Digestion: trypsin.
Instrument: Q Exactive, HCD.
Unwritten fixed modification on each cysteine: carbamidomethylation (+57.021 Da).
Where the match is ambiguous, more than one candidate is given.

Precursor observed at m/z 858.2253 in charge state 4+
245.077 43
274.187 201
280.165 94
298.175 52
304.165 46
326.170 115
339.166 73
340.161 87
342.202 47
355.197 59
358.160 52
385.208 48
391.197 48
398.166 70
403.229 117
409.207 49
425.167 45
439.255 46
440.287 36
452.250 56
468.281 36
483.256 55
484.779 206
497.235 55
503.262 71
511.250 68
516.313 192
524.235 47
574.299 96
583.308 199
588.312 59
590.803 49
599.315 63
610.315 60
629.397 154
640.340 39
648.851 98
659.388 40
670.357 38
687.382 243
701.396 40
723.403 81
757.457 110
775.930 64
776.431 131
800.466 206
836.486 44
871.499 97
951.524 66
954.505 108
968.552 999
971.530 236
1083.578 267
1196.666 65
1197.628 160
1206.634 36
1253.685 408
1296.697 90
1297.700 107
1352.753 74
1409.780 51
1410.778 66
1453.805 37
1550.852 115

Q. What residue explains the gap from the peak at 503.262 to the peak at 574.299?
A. Gap 71.037: alanine (A), residue mass 71.037.

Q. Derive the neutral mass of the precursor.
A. It is 3428.872 Da, since (m/z − 1.00728) × 4 gives that value.

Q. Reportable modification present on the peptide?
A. No, none to report.

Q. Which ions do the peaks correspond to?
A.
mz,ion
274.19,y2
403.23,y3
516.31,y4
629.40,y5
757.46,y6
871.50,y7
968.55,y8
484.78,y8++
1083.58,y9
1196.67,y10
1253.69,y11
1352.75,y12
1453.81,y13
1550.85,y14
775.93,y14++
954.51,y17++
304.17,b3
503.26,b5
574.30,b6
687.38,b7
800.47,b8
971.53,b10
1197.63,b12
1296.70,b13
1409.78,b14
951.52,y8-NH3
670.36,b7-NH3
659.39,a7
245.08,DE internal
280.17,PTV-H2O internal
298.18,PTV internal
326.17,PEV internal
340.16,PNQ internal
342.20,EVL internal
355.20,PTVG internal
358.16,LDE internal
385.21,VGLD internal
398.17,GNPE internal
439.26,PEVL internal
468.28,PTVGL internal
583.31,PTVGLD internal
1297.70,b13 iso1
1410.78,b14 iso1

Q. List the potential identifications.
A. VGFAQALIGNPEVLILDEPTVGLDPNQILEVR [very high, 99%]

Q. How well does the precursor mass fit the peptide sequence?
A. Expected m/z 858.2212; deviation +4.8 ppm.

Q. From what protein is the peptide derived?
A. ABC transporter related protein (Cthe_2706, A3DIX6, Acetivibrio thermocellus), residues 141 to 172.